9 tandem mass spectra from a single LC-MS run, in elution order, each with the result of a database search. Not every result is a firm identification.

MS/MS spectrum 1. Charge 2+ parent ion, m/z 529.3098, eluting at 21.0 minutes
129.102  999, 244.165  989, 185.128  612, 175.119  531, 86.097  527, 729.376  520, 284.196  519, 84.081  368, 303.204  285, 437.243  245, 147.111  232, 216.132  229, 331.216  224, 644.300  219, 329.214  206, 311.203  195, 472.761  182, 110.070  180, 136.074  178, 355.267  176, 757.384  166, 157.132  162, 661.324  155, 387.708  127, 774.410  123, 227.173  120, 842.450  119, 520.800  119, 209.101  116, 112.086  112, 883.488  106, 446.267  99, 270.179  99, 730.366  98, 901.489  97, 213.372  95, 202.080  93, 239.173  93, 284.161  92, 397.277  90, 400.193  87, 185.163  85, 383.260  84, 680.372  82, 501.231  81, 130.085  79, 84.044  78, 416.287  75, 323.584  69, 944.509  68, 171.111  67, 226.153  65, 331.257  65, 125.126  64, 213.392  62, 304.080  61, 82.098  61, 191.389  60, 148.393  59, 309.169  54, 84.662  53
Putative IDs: {"IAVLSGGERR": 0.90}
Formula: C44H80N16O14
Bond coverage: 6 of 9
Interpreted peaks: 84.044 = imm. E-H2O, 86.097 = imm. L/I, 112.086 = imm. R-NH3, 157.132 = a2, 175.119 = y1, 185.128 = b2, 202.080 = internal-SGG, 284.196 = b3, 331.216 = y2, 387.708 = y7^2, 397.277 = b4, 437.243 = y8^2, 472.761 = y9^2, 644.300 = y6-NH3, 661.324 = y6, 757.384 = y7-NH3, 774.410 = y7, 883.488 = b9, 944.509 = y9

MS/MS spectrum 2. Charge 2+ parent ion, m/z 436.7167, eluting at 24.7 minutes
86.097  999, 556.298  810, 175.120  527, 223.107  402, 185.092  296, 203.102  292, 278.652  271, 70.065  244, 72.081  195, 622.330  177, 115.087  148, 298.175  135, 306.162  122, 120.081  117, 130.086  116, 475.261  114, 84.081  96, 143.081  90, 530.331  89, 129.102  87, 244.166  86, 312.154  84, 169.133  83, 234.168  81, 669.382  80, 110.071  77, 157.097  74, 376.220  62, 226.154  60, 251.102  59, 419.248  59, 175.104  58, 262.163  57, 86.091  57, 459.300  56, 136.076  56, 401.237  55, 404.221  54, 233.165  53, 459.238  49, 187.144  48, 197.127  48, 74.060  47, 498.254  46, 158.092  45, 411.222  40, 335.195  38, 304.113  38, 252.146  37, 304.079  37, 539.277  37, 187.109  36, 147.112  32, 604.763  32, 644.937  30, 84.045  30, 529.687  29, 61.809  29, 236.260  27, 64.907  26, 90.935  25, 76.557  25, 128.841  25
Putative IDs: {"SYFAQTR": 0.45}
Interpreted peaks: 74.060 = imm. T, 84.045 = imm. Q-NH3, 120.081 = imm. F, 136.076 = imm. Y, 158.092 = y1-NH3, 175.120 = y1, 223.107 = a2, 251.102 = b2, 404.221 = y3, 475.261 = y4, 622.330 = y5

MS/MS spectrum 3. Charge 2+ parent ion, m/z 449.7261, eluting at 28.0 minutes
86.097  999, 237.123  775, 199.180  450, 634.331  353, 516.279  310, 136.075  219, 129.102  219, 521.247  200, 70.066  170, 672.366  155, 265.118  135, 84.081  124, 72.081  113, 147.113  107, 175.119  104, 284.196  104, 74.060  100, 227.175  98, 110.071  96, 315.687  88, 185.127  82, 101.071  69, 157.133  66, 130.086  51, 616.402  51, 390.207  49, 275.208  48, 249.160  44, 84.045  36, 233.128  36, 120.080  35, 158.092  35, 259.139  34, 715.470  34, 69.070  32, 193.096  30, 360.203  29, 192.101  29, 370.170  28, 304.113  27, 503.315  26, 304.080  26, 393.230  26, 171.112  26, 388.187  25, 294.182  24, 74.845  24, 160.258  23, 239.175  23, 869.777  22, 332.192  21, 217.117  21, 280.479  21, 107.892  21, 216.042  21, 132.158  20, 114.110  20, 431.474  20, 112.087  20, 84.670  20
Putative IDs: {"TYLMNTR": 0.50}
Interpreted peaks: 74.060 = a1, 86.097 = imm. L/I, 112.087 = imm. R-NH3, 136.075 = imm. Y, 158.092 = y1-NH3, 175.119 = y1, 237.123 = a2, 259.139 = y2-NH3, 265.118 = b2, 390.207 = y3, 521.247 = y4, 634.331 = y5

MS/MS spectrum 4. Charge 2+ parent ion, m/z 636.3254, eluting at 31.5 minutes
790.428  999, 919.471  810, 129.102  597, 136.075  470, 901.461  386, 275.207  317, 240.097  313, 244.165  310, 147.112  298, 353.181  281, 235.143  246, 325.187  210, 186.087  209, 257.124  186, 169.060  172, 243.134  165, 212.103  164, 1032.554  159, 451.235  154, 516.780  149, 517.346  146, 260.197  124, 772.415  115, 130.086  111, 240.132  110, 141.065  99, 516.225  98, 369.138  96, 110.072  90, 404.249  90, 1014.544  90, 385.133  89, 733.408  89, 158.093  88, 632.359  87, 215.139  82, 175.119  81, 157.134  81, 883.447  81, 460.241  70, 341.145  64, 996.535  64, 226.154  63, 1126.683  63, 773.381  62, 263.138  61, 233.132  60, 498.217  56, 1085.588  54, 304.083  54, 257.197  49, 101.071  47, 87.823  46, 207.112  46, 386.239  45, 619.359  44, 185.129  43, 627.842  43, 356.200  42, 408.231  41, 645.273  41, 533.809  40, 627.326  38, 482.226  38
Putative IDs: {"(pyro)-QQLELSESINK": 0.30}
Interpreted peaks: 101.071 = imm. Q, 129.102 = y1-H2O, 130.086 = y1-NH3, 147.112 = y1, 212.103 = a2, 215.139 = internal-LE-CO, 240.097 = b2, 243.134 = internal-LE, 325.187 = a3, 353.181 = b3, 451.235 = y8-H2O^2, 460.241 = y8^2, 482.226 = b4, 516.780 = y9^2, 627.326 = precursor-H2O^2, 772.415 = y7-H2O, 790.428 = y7, 901.461 = y8-H2O, 919.471 = y8, 1014.544 = y9-H2O, 1032.554 = y9

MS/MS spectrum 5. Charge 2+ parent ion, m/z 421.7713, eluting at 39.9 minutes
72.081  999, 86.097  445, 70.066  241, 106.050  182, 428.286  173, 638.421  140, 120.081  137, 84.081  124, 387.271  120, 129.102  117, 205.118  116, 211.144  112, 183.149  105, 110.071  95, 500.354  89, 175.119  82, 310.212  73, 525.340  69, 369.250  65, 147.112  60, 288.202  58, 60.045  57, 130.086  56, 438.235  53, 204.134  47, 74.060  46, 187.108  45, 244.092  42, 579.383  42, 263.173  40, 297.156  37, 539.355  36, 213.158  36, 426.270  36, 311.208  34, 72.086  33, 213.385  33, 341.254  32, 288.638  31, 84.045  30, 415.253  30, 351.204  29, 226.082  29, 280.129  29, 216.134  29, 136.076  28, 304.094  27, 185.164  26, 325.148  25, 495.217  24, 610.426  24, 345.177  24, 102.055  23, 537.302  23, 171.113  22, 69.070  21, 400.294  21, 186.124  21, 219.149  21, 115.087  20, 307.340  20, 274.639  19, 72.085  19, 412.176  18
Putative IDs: unknown

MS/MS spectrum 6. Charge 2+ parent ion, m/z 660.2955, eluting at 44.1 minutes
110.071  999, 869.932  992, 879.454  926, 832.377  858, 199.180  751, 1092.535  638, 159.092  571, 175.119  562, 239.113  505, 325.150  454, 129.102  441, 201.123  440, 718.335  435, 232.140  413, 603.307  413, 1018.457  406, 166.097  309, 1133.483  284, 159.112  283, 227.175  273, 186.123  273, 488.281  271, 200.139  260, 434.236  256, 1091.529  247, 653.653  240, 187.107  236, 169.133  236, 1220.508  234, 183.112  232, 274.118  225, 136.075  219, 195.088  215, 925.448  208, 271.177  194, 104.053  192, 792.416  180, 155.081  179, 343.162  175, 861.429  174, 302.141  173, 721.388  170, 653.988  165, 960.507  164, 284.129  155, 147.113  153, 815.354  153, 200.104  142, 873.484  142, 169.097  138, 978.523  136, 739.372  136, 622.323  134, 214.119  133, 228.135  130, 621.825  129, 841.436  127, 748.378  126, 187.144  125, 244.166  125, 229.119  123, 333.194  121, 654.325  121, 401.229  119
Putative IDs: {"VSEWNDDEIGR": 0.50}
Interpreted peaks: 159.092 = imm. W, 159.112 = a2, 169.097 = b2-H2O, 175.119 = y1, 187.107 = b2, 232.140 = y2, 1133.483 = y9, 1220.508 = y10

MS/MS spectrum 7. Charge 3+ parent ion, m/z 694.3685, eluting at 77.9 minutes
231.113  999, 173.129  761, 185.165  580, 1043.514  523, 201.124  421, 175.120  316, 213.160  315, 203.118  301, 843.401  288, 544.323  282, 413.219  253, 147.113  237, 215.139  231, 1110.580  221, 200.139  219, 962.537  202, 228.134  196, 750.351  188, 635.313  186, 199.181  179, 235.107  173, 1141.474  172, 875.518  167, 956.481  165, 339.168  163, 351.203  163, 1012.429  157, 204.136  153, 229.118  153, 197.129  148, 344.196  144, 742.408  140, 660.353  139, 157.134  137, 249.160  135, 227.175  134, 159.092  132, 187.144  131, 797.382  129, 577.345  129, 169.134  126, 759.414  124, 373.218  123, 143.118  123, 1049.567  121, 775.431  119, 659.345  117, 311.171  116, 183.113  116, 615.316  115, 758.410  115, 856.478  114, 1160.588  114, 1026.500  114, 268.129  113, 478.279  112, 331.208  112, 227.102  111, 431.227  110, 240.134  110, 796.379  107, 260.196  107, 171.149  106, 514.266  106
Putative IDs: no peptide assigned

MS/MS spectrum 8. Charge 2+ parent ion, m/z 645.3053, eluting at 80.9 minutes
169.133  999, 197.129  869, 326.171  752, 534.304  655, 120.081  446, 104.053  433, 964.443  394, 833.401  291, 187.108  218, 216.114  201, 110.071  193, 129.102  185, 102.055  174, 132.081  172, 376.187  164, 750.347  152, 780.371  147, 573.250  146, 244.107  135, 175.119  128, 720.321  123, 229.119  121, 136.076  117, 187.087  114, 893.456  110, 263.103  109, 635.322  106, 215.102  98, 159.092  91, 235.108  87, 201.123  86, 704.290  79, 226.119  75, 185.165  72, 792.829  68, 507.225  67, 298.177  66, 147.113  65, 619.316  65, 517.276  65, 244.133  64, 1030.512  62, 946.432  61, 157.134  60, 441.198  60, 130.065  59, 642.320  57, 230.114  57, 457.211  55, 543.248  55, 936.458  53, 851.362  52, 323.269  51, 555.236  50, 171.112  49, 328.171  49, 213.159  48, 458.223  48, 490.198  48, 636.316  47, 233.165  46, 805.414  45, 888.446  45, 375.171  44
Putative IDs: none found

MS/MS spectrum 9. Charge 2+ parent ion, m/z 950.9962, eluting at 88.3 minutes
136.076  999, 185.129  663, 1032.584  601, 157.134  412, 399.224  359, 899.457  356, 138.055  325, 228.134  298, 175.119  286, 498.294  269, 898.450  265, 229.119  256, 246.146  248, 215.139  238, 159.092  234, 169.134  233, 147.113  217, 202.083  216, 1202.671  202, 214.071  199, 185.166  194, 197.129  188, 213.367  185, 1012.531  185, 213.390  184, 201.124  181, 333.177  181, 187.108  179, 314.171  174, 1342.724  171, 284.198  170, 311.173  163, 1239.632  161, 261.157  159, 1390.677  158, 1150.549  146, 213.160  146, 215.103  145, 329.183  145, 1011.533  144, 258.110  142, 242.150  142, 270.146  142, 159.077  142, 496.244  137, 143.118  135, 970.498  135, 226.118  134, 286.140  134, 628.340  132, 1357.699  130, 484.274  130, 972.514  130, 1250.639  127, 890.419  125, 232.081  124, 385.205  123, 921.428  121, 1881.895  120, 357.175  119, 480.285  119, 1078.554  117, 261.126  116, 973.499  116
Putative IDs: not identified

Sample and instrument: Sample species: Maribacter sp. MAR_2009_72. Sample details: strain: MAR_2009_72 (DSM 29384); material: cells; medium: HaHa_100V with 0.3 g/L casamino acids; treatment: galactose; dose: 2 g/L; time: harvest at OD600 0.25. enzyme=trypsin. Instrument: Q Exactive HF; fragmentation: HCD.